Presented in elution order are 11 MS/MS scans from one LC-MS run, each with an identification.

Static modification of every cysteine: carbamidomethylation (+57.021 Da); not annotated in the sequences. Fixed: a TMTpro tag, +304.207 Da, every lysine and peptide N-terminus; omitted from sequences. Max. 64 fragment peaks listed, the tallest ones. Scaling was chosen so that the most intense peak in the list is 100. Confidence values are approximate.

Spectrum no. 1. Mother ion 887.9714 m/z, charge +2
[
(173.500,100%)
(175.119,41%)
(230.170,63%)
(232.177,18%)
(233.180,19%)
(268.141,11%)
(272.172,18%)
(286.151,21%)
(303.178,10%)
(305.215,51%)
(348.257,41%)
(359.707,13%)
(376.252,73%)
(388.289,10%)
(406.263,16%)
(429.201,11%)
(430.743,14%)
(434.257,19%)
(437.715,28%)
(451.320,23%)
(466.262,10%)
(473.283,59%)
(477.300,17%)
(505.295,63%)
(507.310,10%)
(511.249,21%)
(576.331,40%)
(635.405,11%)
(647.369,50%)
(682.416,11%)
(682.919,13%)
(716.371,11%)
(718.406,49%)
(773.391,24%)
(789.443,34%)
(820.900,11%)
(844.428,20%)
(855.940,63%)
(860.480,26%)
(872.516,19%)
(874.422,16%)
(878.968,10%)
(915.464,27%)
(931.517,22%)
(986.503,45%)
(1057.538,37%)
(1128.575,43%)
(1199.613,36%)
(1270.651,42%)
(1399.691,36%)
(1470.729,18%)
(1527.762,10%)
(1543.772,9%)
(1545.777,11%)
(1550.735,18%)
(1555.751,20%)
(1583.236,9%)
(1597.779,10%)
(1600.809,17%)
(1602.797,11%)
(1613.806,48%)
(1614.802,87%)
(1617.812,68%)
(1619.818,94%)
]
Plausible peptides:
1. AEAAAAAAAGGGEGLQR	very high, 99%
Ions assigned: 175.119 = y_1 | 286.151 = y_2-NH3 | 303.178 = y_2 | 305.215 = cleaved tag | 348.257 = a_1 | 376.252 = b_1 | 473.283 = y_4 | 477.300 = a_2 | 505.295 = b_2 | 576.331 = b_3 | 647.369 = b_4 | 716.371 = y_7 | 718.406 = b_5 | 773.391 = y_8 | 789.443 = b_6 | 844.428 = y_9 | 860.480 = b_7 | 878.968 = parent-H2O 2+ | 915.464 = y_10 | 931.517 = b_8 | 986.503 = y_11 | 1057.538 = y_12 | 1128.575 = y_13 | 1199.613 = y_14 | 1270.651 = y_15 | 1399.691 = y_16

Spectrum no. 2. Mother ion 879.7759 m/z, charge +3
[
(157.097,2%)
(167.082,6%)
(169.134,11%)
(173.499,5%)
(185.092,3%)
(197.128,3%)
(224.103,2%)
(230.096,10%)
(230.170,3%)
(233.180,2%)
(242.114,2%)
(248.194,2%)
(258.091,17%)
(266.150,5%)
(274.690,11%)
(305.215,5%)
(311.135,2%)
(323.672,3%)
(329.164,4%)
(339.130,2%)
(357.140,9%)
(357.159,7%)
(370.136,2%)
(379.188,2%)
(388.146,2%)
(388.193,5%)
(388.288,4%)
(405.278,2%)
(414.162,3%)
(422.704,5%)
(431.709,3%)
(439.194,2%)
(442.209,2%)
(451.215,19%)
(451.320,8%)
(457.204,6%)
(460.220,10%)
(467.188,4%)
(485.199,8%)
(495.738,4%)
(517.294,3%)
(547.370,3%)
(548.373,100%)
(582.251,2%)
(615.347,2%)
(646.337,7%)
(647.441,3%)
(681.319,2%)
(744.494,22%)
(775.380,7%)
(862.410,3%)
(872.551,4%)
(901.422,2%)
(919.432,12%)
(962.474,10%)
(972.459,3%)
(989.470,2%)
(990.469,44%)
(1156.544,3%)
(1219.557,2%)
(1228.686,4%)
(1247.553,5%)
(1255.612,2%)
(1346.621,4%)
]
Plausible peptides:
1. M[+15.9949]EEESGAPCVPSGNGAPVPK	high, 90%
Ions assigned: 224.103 = internal-PSG-H2O | 242.114 = internal-PSG | 274.690 = y_2 2+ | 305.215 = cleaved tag | 357.159 = internal-PCV | 451.320 = y_1 | 517.294 = b_2-CH4SO | 548.373 = y_2 | 646.337 = b_3-CH4SO | 647.441 = y_3 | 744.494 = y_4 | 775.380 = b_4-CH4SO | 862.410 = b_5-CH4SO | 872.551 = y_6 | 919.432 = b_6-CH4SO | 990.469 = b_7-CH4SO | 1247.553 = b_9-CH4SO | 1346.621 = b_10-CH4SO

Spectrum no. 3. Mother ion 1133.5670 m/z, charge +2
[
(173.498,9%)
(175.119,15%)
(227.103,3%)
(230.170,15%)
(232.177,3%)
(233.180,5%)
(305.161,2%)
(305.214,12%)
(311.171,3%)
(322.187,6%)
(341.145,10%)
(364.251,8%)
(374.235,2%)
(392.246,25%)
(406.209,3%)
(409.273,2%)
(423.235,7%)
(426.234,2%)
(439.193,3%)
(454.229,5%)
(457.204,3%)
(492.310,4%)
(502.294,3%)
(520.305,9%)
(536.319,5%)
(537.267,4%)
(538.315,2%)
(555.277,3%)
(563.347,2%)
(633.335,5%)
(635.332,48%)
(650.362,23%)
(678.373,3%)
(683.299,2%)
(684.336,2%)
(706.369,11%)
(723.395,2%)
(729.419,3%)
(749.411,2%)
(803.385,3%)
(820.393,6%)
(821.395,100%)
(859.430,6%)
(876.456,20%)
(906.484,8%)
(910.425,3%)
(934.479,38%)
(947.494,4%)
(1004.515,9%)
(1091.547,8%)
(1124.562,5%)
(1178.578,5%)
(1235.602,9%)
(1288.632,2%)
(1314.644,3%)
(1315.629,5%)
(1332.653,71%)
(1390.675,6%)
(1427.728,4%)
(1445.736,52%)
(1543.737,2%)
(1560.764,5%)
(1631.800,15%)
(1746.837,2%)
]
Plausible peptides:
1. SQDADLPGSSGAPENLTFR	very high, 99%
Ions assigned: 175.119 = y_1 | 227.103 = internal-PE | 305.161 = y_2-NH3 | 305.214 = cleaved tag | 322.187 = y_2 | 341.145 = internal-PEN | 364.251 = a_1 | 392.246 = b_1 | 406.209 = y_3-NH3 | 423.235 = y_3 | 454.229 = internal-PENL | 457.204 = internal-PGSSGA | 492.310 = a_2 | 502.294 = b_2-H2O | 520.305 = b_2 | 536.319 = y_4 | 537.267 = y_10-H2O 2+ | 555.277 = internal-PENLT | 633.335 = y_5-NH3 | 635.332 = b_3 | 650.362 = y_5 | 678.373 = a_4 | 706.369 = b_4 | 803.385 = b_5-H2O | 821.395 = b_5 | 859.430 = y_7-NH3 | 876.456 = y_7 | 906.484 = a_6 | 934.479 = b_6 | 947.494 = y_8 | 1004.515 = y_9 | 1091.547 = y_10 | 1124.562 = parent-H2O 2+ | 1178.578 = y_11 | 1235.602 = y_12 | 1314.644 = y_13-H2O | 1315.629 = y_13-NH3 | 1332.653 = y_13 | 1390.675 = b_12 | 1427.728 = y_14-H2O | 1445.736 = y_14 | 1543.737 = y_15-NH3 | 1560.764 = y_15 | 1631.800 = y_16 | 1746.837 = y_17

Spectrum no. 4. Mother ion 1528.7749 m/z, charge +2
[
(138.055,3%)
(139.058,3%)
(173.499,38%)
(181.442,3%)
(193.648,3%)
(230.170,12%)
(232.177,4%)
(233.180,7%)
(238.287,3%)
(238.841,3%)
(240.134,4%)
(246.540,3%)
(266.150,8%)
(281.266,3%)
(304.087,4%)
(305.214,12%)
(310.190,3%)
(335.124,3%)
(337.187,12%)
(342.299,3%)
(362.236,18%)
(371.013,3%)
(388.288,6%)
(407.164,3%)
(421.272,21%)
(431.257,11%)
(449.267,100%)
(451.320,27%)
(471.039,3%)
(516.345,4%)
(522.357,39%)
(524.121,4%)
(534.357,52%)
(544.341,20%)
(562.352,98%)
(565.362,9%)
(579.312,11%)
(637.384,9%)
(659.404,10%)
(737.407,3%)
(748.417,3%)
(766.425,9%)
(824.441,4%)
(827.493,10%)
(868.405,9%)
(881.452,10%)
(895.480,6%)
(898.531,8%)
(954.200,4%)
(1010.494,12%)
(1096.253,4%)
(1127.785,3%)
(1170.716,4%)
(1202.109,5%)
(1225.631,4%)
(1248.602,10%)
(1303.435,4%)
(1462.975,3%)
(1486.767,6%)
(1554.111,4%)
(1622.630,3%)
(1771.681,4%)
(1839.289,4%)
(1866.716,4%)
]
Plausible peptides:
1. GSLPPAALESSDSTNTTIEDEDAK	very high, 99%
Ions assigned: 240.134 = internal-PAA | 266.150 = internal-PPA | 305.214 = cleaved tag | 337.187 = internal-PPAA | 362.236 = b_1 | 421.272 = a_2 | 431.257 = b_2-H2O | 449.267 = b_2 | 451.320 = y_1 | 522.357 = y_2 | 534.357 = a_3 | 544.341 = b_3-H2O | 562.352 = b_3 | 579.312 = internal-PPAALE | 637.384 = y_3 | 659.404 = b_4 | 748.417 = y_4-H2O | 766.425 = y_4 | 827.493 = b_6 | 881.452 = y_5 | 898.531 = b_7 | 1010.494 = y_6

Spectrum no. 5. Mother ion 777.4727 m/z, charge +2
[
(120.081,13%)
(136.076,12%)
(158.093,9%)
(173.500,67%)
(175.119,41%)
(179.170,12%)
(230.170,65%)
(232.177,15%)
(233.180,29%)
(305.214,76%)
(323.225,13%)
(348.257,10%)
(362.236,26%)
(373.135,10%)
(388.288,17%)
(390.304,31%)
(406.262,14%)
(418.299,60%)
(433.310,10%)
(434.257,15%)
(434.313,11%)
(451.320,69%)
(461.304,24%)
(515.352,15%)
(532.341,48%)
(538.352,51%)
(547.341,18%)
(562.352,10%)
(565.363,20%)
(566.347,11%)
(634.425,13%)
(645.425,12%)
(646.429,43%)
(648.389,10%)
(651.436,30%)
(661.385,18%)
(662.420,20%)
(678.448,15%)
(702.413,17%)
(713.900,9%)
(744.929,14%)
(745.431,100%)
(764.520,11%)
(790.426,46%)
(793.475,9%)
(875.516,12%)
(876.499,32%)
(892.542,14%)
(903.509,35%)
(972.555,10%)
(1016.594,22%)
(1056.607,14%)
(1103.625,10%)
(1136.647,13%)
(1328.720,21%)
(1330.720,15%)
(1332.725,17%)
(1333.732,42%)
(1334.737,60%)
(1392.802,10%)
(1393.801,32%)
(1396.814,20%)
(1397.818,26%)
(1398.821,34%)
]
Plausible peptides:
1. LNEELLSK	high, 95%
Ions assigned: 305.214 = cleaved tag | 373.135 = internal-NEE | 390.304 = a_1 | 418.299 = b_1 | 433.310 = y_1-H2O | 451.320 = y_1 | 532.341 = b_2 | 538.352 = y_2 | 651.436 = y_3 | 661.385 = b_3 | 764.520 = y_4 | 790.426 = b_4 | 875.516 = a_5 | 903.509 = b_5 | 1016.594 = b_6 | 1103.625 = b_7 | 1136.647 = y_7

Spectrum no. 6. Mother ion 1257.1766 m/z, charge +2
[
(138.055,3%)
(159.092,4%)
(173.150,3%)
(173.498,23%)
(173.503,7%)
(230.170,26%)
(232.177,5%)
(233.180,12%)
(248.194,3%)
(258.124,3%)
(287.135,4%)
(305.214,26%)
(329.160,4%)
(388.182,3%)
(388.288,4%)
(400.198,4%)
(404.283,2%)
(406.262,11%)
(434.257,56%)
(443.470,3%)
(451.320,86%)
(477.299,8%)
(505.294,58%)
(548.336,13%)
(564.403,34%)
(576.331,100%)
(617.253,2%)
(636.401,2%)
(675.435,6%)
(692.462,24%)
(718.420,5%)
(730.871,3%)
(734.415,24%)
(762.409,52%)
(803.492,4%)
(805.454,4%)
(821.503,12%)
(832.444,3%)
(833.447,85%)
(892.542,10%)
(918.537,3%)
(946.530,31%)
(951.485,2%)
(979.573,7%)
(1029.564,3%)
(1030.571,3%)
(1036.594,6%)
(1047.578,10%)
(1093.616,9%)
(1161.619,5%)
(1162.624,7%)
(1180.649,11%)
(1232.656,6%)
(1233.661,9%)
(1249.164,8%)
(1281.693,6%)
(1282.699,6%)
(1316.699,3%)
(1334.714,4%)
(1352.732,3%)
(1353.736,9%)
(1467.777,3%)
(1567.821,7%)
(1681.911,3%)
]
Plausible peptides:
1. EAAWAITNATSGGSAEQIK	very high, 99%
Ions assigned: 159.092 = imm(W) | 258.124 = internal-AW | 287.135 = internal-TNA | 305.214 = cleaved tag | 329.160 = internal-AAW | 388.182 = internal-TNAT | 400.198 = internal-AAWA | 406.262 = a_1 | 434.257 = b_1 | 451.320 = y_1 | 477.299 = a_2 | 505.294 = b_2 | 548.336 = a_3 | 564.403 = y_2 | 576.331 = b_3 | 675.435 = y_3-NH3 | 692.462 = y_3 | 734.415 = a_4 | 762.409 = b_4 | 803.492 = y_4-H2O | 805.454 = a_5 | 821.503 = y_4 | 832.444 = y_14-NH3 2+ | 833.447 = b_5 | 892.542 = y_5 | 918.537 = a_6 | 946.530 = b_6 | 979.573 = y_6 | 1029.564 = b_7-H2O | 1030.571 = b_7-H2O iso1 | 1036.594 = y_7 | 1047.578 = b_7 | 1093.616 = y_8 | 1161.619 = b_8 | 1162.624 = b_8 iso1 | 1180.649 = y_9 | 1232.656 = b_9 | 1233.661 = b_9 iso1 | 1281.693 = y_10 | 1282.699 = y_10 iso1 | 1334.714 = y_11-H2O | 1352.732 = y_11 | 1567.821 = y_13

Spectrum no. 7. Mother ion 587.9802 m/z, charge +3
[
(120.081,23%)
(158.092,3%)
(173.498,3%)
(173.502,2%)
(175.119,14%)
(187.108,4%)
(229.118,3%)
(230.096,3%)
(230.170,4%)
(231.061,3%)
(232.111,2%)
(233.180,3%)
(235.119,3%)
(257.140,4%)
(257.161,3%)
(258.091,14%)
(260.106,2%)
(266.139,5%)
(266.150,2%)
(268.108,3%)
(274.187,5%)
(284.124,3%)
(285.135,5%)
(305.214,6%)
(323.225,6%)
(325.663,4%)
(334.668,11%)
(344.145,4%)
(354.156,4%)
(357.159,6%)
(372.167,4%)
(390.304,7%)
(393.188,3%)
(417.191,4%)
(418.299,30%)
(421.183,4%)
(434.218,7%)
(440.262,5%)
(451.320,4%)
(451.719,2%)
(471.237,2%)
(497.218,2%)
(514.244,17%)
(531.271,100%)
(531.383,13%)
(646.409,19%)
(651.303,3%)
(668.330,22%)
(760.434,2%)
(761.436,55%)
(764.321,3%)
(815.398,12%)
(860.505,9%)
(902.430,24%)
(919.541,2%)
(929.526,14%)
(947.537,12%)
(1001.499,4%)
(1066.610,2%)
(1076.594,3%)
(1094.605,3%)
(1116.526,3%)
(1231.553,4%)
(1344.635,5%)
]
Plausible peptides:
1. LLDDVSFHPCVR	very high, 99%
Ions assigned: 120.081 = imm(F) | 158.092 = y_1-NH3 | 175.119 = y_1 | 187.108 = internal-VS | 229.118 = internal-LD | 230.096 = internal-PC-CO | 231.061 = internal-DD | 232.111 = internal-CV-CO | 235.119 = internal-HP | 257.140 = internal-FH-CO | 257.161 = y_2-NH3 | 258.091 = internal-PC | 260.106 = internal-CV | 266.139 = y_4 2+ | 274.187 = y_2 | 285.135 = internal-FH | 305.214 = cleaved tag | 334.668 = y_5 2+ | 344.145 = internal-LDD | 354.156 = internal-SFH-H2O | 357.159 = internal-PCV | 372.167 = internal-SFH | 390.304 = a_1 | 417.191 = y_3-NH3 | 418.299 = b_1 | 434.218 = y_3 | 451.719 = y_7 2+ | 471.237 = internal-VSFH | 514.244 = y_4-NH3 | 531.271 = y_4 | 531.383 = b_2 | 646.409 = b_3 | 651.303 = y_5-NH3 | 668.330 = y_5 | 761.436 = b_4 | 815.398 = y_6 | 860.505 = b_5 | 902.430 = y_7 | 919.541 = a_6 | 929.526 = b_6-H2O | 947.537 = b_6 | 1001.499 = y_8 | 1066.610 = a_7 | 1076.594 = b_7-H2O | 1094.605 = b_7 | 1116.526 = y_9 | 1231.553 = y_10 | 1344.635 = y_11

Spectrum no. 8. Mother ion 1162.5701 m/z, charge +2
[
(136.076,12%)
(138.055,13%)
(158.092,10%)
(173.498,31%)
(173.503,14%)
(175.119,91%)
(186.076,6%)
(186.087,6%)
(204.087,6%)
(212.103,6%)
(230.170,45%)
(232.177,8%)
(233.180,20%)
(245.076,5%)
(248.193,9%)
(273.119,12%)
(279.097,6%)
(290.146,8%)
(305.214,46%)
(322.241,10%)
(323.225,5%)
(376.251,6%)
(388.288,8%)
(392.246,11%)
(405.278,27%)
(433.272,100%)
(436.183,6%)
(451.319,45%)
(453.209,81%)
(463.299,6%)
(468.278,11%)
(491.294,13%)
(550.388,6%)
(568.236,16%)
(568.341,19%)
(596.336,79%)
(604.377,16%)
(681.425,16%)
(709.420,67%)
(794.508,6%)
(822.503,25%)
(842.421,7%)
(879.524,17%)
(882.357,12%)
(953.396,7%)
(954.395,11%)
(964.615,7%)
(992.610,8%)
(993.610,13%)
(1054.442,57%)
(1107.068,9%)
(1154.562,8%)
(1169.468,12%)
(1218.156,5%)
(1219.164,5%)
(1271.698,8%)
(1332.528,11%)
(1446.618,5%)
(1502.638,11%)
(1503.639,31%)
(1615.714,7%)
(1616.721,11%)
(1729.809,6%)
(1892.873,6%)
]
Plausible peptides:
1. QYLLGLYDTAGQEDYDR	very high, 99%
Ions assigned: 136.076 = imm(Y) | 158.092 = y_1-NH3 | 175.119 = y_1 | 186.087 = internal-GQ | 245.076 = internal-ED | 273.119 = y_2-NH3 | 279.097 = internal-YD | 290.146 = y_2 | 305.214 = cleaved tag | 405.278 = a_1 | 433.272 = b_1 | 436.183 = y_3-NH3 | 453.209 = y_3 | 568.236 = y_4 | 568.341 = a_2 | 596.336 = b_2 | 681.425 = a_3 | 709.420 = b_3 | 794.508 = a_4 | 822.503 = b_4 | 879.524 = b_5 | 882.357 = y_7 | 953.396 = y_8 | 964.615 = a_6 | 992.610 = b_6 | 1054.442 = y_9 | 1169.468 = y_10 | 1332.528 = y_11 | 1502.638 = y_13 | 1615.714 = y_14 | 1616.721 = y_14 iso1

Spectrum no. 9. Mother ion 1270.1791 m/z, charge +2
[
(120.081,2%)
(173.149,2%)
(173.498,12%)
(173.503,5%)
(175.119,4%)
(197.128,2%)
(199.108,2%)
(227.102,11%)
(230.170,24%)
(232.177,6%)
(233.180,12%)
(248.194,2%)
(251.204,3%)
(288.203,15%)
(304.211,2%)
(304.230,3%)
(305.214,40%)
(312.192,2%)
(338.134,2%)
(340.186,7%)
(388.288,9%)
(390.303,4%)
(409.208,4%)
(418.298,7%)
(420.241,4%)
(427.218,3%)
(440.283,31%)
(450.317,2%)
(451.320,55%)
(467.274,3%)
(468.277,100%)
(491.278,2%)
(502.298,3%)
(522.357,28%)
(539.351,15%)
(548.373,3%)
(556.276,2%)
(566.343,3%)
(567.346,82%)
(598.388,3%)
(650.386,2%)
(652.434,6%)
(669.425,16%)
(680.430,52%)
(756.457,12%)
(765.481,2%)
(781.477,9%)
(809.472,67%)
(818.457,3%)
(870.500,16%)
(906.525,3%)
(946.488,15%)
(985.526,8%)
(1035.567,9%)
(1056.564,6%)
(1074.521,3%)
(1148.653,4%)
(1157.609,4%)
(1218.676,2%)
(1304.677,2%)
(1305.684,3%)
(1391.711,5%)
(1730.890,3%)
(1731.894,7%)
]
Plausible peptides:
1. YVLEPEISFTADNSFAK	very high, 99%
Ions assigned: 120.081 = imm(F) | 199.108 = internal-EP-CO | 227.102 = internal-EP | 305.214 = cleaved tag | 340.186 = internal-LEP | 427.218 = internal-PEIS | 440.283 = a_1 | 451.320 = y_1 | 468.277 = b_1 | 522.357 = y_2 | 539.351 = a_2 | 567.346 = b_2 | 652.434 = a_3 | 669.425 = y_3 | 680.430 = b_3 | 756.457 = y_4 | 781.477 = a_4 | 809.472 = b_4 | 870.500 = y_5 | 906.525 = b_5 | 985.526 = y_6 | 1035.567 = b_6 | 1056.564 = y_7 | 1148.653 = b_7 | 1157.609 = y_8 | 1304.677 = y_9 | 1305.684 = y_9 iso1 | 1391.711 = y_10 | 1730.890 = y_13

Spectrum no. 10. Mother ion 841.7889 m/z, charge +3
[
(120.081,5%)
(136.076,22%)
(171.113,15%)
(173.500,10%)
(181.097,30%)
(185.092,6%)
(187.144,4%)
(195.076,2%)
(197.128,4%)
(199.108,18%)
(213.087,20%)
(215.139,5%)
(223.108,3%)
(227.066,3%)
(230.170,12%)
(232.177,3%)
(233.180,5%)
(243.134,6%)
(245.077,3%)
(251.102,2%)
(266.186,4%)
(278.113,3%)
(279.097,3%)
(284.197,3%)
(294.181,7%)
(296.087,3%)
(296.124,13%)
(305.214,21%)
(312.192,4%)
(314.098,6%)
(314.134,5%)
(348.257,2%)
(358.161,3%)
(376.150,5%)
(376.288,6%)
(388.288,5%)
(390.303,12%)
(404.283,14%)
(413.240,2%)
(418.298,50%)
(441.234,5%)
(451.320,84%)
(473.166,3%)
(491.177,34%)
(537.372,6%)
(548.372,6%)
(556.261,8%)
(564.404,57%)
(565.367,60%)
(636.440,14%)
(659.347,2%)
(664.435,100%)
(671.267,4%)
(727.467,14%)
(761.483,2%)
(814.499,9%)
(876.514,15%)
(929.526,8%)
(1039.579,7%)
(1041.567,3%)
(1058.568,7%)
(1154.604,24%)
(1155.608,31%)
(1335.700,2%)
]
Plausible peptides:
1. IFVPDYDPTIEDSYLK	very high, 99%
Ions assigned: 120.081 = imm(F) | 136.076 = imm(Y) | 171.113 = internal-PT-CO | 181.097 = internal-PT-H2O | 185.092 = internal-PD-CO | 187.144 = internal-TI-CO | 197.128 = internal-VP | 199.108 = internal-PT | 213.087 = internal-PD | 215.139 = internal-TI | 223.108 = internal-SY-CO | 227.066 = internal-ED-H2O | 243.134 = internal-IE | 245.077 = internal-ED | 251.102 = internal-SY | 279.097 = internal-DY | 294.181 = internal-PTI-H2O | 296.124 = internal-DPT-H2O | 305.214 = cleaved tag | 312.192 = internal-PTI | 314.134 = internal-DPT | 358.161 = internal-IED | 376.150 = internal-PDY | 390.303 = a_1 | 418.298 = b_1 | 441.234 = internal-PTIE | 451.320 = y_1 | 491.177 = internal-PDYD | 537.372 = a_2 | 556.261 = internal-PTIED | 564.404 = y_2 | 565.367 = b_2 | 636.440 = a_3 | 664.435 = b_3 | 727.467 = y_3 | 761.483 = b_4 | 814.499 = y_4 | 876.514 = b_5 | 929.526 = y_5 | 1039.579 = b_6 | 1058.568 = y_6 | 1154.604 = b_7 | 1155.608 = b_7 iso1

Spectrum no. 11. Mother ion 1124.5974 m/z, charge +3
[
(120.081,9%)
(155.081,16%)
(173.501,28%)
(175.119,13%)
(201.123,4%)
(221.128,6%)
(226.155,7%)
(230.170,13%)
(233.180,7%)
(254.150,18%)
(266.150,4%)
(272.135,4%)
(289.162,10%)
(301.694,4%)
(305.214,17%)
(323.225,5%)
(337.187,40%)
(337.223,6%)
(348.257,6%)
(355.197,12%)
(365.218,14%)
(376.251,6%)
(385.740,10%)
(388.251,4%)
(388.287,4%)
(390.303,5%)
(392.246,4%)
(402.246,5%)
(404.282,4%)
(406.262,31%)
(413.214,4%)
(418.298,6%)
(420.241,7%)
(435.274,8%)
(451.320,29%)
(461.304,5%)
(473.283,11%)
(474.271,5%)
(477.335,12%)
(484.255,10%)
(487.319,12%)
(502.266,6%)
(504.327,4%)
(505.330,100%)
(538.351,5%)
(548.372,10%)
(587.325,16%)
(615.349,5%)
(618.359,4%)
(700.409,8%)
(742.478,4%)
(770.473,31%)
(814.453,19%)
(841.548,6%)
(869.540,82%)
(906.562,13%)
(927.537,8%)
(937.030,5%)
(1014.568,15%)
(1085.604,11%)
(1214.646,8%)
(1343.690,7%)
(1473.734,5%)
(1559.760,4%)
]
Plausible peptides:
1. TVPPAVPGVTFLSGGQSEEEASLNLNAINR	very high, 99%
Ions assigned: 120.081 = imm(F) | 155.081 = internal-PG | 175.119 = y_1 | 201.123 = internal-VT | 254.150 = internal-VPG | 266.150 = internal-PPA | 272.135 = y_2-NH3 | 289.162 = y_2 | 305.214 = cleaved tag | 355.197 = internal-PGVT | 365.218 = internal-VPPA | 402.246 = y_3 | 406.262 = b_1 | 413.214 = internal-NLNA | 473.283 = y_4 | 477.335 = a_2 | 487.319 = b_2-H2O | 502.266 = internal-PGVTF | 505.330 = b_2 | 587.325 = y_5 | 615.349 = internal-PGVTFL | 700.409 = y_6 | 742.478 = a_5 | 770.473 = b_5 | 814.453 = y_7 | 841.548 = a_6 | 869.540 = b_6 | 927.537 = y_8 | 1014.568 = y_9 | 1085.604 = y_10 | 1214.646 = y_11 | 1343.690 = y_12 | 1559.760 = y_14

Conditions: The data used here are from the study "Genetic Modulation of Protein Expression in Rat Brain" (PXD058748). The sample comes from Rattus norvegicus. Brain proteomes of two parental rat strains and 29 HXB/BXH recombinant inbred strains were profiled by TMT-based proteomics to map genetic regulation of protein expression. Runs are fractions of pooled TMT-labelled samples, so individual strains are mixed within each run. The digest was prepared with trypsin. Tandem mass spectra were obtained on Orbitrap Fusion by means of HCD fragmentation.